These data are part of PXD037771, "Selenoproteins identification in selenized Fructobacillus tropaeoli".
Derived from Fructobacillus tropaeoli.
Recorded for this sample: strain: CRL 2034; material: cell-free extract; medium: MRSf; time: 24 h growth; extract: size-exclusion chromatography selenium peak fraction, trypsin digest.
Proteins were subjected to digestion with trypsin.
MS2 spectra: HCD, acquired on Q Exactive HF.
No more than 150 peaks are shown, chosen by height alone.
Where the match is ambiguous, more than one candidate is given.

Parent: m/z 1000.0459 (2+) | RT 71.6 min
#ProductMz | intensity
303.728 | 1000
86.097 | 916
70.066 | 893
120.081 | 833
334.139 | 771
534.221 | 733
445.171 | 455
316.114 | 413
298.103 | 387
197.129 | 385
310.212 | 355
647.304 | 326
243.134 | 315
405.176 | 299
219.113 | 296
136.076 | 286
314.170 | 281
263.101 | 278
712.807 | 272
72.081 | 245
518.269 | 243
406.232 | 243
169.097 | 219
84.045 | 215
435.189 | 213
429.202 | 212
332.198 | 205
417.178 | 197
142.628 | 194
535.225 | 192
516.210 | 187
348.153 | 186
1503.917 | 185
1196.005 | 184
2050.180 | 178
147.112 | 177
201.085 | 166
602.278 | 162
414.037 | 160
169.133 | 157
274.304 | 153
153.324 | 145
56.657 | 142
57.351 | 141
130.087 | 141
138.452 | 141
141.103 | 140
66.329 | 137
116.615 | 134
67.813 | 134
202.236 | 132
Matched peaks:
y1: 147.11
y4: 406.23
b2: 201.09
b3: 316.11
b5: 534.22
b6: 647.30
y1-NH3: 130.09
b3-H2O: 298.10
b4-H2O: 445.17
b5-H2O: 516.21
int. PV-CO: 169.13
int. PV: 197.13
int. FA: 219.11
int. EI: 243.13
int. DF: 263.10
int. LPV: 310.21
int. EIA: 314.17
int. FAL: 332.20
int. ADF: 334.14
int. ADFA: 405.18
imm. P: 70.07
imm. V: 72.08
imm. E-H2O: 84.05
imm. L/I: 86.10
imm. F: 120.08
b5 M+1: 535.23
Matches:
#1 EADFALPVLAGPEIAVASTK [fairly high]
Calculated mass: 1998.0674 Da; Matched intensity: 65%; Cleavages seen: 6 of 19; Neutral mass: 1998.077 Da